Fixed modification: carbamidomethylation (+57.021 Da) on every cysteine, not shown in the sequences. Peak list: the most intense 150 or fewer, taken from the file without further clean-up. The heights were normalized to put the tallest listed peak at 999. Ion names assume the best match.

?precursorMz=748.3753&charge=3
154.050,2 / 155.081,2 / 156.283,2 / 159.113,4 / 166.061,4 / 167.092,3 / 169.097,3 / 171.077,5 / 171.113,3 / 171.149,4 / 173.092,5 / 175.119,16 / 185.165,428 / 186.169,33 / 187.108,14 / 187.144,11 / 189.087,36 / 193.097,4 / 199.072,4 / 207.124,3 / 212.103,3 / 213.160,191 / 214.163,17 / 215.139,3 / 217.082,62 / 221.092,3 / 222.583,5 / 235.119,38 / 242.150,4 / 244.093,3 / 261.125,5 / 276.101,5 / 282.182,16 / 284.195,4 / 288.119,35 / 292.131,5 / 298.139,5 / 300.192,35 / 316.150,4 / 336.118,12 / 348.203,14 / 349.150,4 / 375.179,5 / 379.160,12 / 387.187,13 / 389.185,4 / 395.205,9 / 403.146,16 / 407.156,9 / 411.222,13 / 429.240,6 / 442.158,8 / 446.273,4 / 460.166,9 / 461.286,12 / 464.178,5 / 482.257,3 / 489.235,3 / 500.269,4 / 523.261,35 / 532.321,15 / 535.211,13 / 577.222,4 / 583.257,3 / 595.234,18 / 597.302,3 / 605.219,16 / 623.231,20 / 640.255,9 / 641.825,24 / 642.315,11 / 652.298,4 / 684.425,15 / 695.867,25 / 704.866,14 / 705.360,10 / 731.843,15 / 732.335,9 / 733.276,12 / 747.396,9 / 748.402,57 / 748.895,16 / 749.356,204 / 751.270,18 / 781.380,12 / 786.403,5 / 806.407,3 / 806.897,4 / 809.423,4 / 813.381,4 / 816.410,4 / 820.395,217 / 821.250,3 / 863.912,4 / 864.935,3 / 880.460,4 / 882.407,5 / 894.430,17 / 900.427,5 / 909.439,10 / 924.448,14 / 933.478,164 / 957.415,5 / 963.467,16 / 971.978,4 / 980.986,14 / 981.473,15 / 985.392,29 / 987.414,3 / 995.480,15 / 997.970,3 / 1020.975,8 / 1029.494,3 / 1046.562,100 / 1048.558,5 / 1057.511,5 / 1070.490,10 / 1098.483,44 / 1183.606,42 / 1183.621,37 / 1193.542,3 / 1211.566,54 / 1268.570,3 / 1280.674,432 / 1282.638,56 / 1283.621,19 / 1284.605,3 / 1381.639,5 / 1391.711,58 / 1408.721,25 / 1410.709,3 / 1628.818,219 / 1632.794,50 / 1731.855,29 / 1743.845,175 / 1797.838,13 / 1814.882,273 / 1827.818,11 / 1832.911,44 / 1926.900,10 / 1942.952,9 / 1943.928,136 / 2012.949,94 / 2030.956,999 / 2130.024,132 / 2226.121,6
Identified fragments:
  175.119 y1
  395.205 y3
  523.261 y4
  652.298 y5
  375.179 y6 2+
  820.395 y7
  933.478 y8
  1046.562 y9
  1183.621 y10
  1280.674 y11
  1408.721 y12
  704.866 y12 2+
  786.403 y13 2+
  1628.818 y14
  1743.845 y15
  1814.882 y16
  1943.928 y17
  2030.956 y18
  2130.024 y19
  213.160 b2
  300.192 b3
  500.269 b5
  732.335 y6-NH3
  1391.711 y12-NH3
  695.867 y12-H2O 2+
  863.912 y15-NH3 2+
  1926.900 y17-NH3
  963.467 y17-H2O 2+
  2012.949 y18-H2O
  282.182 b3-H2O
  411.222 b4-H2O
  482.257 b5-H2O
  185.165 a2
  159.113 internal VS-CO
  169.097 internal AP
  187.108 internal VS
  189.087 internal SE-CO
  193.097 internal GY-CO
  199.072 internal SE-H2O
  207.124 internal PH-CO
  217.082 internal SE
  221.092 internal GY
  235.119 internal PH
  244.093 internal ADG
  288.119 internal SEA
  292.131 internal YQ
  298.139 internal APE
  316.150 internal VSE
  336.118 internal DGY
  348.203 internal PHL
  349.150 internal GYQ
  387.187 internal VSEA
  389.185 internal YQP
  403.146 internal SEAD
  407.156 internal ADGY
  461.286 internal PHLI
  464.178 internal DGYQ
  532.321 internal PHLIA
  186.169 a2 13C
  214.163 b2 13C
Best match: IVSEADGYQPHLIAPEQGYR, 99%
Bond coverage: 18 of 19 | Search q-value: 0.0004 | Observed mass: 2242.104 Da | Residues the ladder does not order: G18-Y19

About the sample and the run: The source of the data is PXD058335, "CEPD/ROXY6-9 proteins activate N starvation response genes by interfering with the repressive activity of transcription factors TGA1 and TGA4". The sample analysed here came from Arabidopsis thaliana. Proximity labeling (TurboID) was used to identify proteins near the glutaredoxin-like protein ROXY9/CEPD in Arabidopsis roots, to understand how CEPDs activate nitrogen starvation response genes through TGA1/TGA4 transcription factors. Roots from UBQ10:HA2-TurboID-ROXY9 lines (cepd quadruple mutant background) and a UBQ10:HA2-TurboID control line, grown under full-nutrition or full-to-low nitrogen transfer regimes, were biotin-labeled in 4 independent experiments. Experimental condition: strain: Col-0; material: root; treatment: biotin 150 µM, 1 h; extract: streptavidin pull-down of biotinylated proteins. The peptides result from digestion with trypsin. Instrument = Q Exactive HF. Fragment m/z values are singly charged equivalents where a charge could be assigned, and as recorded otherwise.